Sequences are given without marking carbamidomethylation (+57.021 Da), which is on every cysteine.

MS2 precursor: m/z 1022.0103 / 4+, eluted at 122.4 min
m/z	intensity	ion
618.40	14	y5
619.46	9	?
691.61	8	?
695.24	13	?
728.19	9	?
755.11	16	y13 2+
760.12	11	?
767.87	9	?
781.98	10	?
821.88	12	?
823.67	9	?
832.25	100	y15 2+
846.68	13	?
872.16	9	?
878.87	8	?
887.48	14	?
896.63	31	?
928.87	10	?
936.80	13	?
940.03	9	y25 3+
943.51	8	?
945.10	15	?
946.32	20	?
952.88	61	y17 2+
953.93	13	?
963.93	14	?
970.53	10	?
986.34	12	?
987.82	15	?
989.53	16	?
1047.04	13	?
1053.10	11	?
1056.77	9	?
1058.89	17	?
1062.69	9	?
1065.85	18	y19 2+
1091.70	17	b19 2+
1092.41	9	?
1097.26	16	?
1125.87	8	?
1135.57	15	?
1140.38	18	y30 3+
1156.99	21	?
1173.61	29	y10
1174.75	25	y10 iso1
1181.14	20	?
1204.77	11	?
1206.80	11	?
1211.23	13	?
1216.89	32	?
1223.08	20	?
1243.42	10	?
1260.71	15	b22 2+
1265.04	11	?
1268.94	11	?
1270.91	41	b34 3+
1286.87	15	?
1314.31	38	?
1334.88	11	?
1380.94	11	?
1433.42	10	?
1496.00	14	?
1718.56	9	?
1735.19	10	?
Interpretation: GSYMEVEDNRSQVETDDLILKPGVVHVIDIDRGEEK, high
Modified residues: none
Elemental formula: C174H282N48O63S
Precursor error: +1.5 ppm
Share of listed intensity explained: 34%
Measured neutral mass: 4084.012 Da
Order not fixed by the main ion series: G1-V6, E7-S11, Q12-D17, L20-K21, V24-H26, V27-D31, R32-E34, E35-K36

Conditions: Species of origin: Bos taurus. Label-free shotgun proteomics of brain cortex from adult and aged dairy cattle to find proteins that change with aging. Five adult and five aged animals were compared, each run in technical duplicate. Sample conditions: material: brain cortex; health: healthy; treatment: adult (7-12 years). The digestion used trypsin. Spectra were acquired by CID fragmentation; the instrument was LTQ Orbitrap. Low-resolution MS/MS; allow 0.5 m/z on fragment masses.